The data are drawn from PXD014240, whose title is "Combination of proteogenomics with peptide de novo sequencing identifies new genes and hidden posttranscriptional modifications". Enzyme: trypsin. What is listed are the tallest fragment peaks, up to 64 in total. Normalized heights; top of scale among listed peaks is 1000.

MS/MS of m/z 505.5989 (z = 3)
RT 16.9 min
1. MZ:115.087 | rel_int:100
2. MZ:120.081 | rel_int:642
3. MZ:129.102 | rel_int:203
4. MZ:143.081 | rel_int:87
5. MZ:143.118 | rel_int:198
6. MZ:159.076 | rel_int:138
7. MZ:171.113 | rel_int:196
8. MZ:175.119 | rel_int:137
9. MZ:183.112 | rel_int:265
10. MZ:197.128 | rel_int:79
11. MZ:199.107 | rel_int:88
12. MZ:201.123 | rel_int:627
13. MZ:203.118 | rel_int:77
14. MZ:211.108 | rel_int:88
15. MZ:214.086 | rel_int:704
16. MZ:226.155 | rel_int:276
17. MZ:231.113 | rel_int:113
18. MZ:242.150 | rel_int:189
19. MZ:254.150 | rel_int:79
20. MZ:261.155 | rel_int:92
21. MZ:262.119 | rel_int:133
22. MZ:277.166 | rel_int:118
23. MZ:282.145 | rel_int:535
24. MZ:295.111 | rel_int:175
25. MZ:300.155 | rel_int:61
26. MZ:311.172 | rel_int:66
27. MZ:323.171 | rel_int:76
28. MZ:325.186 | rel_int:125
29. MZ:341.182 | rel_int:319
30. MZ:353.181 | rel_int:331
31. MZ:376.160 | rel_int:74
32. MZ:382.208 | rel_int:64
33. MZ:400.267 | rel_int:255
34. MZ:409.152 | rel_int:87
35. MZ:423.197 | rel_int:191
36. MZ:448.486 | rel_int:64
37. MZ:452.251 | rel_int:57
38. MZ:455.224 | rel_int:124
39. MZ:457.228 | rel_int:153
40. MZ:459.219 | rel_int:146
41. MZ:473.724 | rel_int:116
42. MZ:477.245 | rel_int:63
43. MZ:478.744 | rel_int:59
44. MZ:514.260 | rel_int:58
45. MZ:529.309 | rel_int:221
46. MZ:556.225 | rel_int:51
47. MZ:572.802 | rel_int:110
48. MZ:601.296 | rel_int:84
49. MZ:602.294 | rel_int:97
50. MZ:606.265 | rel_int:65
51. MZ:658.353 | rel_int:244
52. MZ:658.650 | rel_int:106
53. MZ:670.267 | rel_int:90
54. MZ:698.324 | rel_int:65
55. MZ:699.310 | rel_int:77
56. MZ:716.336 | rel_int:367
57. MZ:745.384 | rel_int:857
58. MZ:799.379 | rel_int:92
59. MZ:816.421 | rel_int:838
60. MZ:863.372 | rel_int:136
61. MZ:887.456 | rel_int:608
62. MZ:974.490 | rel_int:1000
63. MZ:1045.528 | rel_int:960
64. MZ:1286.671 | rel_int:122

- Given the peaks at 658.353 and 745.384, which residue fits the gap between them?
  The two peaks differ by 87.031; this matches serine (S), residue mass 87.032.

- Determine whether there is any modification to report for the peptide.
  No, none.

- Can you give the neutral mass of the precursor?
  1513.775 Da, the result of (m/z minus 1.00728) times 3.

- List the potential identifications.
  EVAAVASAASEEPKR
Confidence: 0.99

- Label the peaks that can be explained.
  115.09 (AA-CO internal) | 143.08 (AA internal) | 143.12 (VA-CO internal) | 159.08 (AS internal) | 171.11 (VA internal) | 175.12 (y1) | 201.12 (a2) | 211.11 (b2-H2O) | 226.16 (PK internal) | 242.15 (VAA internal) | 282.15 (b3-H2O) | 300.16 (b3) | 353.18 (b4-H2O) | 400.27 (y3) | 452.25 (b5-H2O) | 478.74 (y9-H2O 2+) | 514.26 (y10-H2O 2+) | 529.31 (y4) | 572.80 (y11 2+) | 658.35 (y5) | 745.38 (y6) | 816.42 (y7) | 887.46 (y8) | 974.49 (y9) | 1045.53 (y10) | 1286.67 (y13)

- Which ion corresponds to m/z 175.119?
  Ion y1 is the peak at m/z 175.119: the last residue (R), charge 1+.

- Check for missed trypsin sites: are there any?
  The chain stayed uncut after K14, which makes 1.